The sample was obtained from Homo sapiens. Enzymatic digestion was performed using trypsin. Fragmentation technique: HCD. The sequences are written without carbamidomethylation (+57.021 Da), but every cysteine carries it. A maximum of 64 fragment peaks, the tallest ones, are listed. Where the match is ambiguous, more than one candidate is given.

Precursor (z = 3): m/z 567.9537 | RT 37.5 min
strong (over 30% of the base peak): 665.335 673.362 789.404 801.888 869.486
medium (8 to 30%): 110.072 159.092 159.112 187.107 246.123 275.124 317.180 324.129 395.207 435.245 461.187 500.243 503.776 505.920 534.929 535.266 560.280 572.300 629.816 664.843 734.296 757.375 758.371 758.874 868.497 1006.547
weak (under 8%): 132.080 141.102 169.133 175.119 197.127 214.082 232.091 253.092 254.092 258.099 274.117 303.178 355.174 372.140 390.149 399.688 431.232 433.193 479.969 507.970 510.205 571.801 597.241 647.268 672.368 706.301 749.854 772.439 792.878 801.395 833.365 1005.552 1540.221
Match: VSWADHHPVLQ[+0.9840]QQR
Confidence: probable
Alternatives: VSWADHHPVLQQ[+0.9840]QR [outside chance]
PTMs: deamidation on Q11
Precursor mass error: +0.6 ppm
Cleavages seen: 13 of 13
Source protein: Polyunsaturated fatty acid lipoxygenase ALOX15B (ALOX15B, O15296)
Protein's organism: Homo sapiens
Observed mass: 1700.839 Da
Residues whose order the peaks leave open: none
Peak annotations (best match):
y1+ 175.12
y2+ 303.18
y3+ 431.23
y4+ 560.28
y5+ 673.36
y6+ 772.44
y7+ 869.49
y7++ 435.25
y8+ 1006.55
y8++ 503.78
y9++ 572.30
y10++ 629.82
y11++ 665.34
y12++ 758.37
y12+++ 505.92
y13++ 801.89
y13+++ 534.93
b2+ 187.11
b7+ 833.37
b10++ 571.80
y12-NH3++ 749.85
y13-H2O++ 792.88
b3-H2O+ 355.17
a2+ 159.11
int. PV-CO 169.13
int. PV 197.13
int. SW-CO 246.12
int. DH 253.09
int. SW 274.12
int. HH 275.12
int. ADH 324.13
int. DHH 390.15
int. ADHH 461.19
int. WADH 510.21
imm. H 110.07
imm. W 159.09
y13+++ M+1 535.27
y12++ M+1 758.87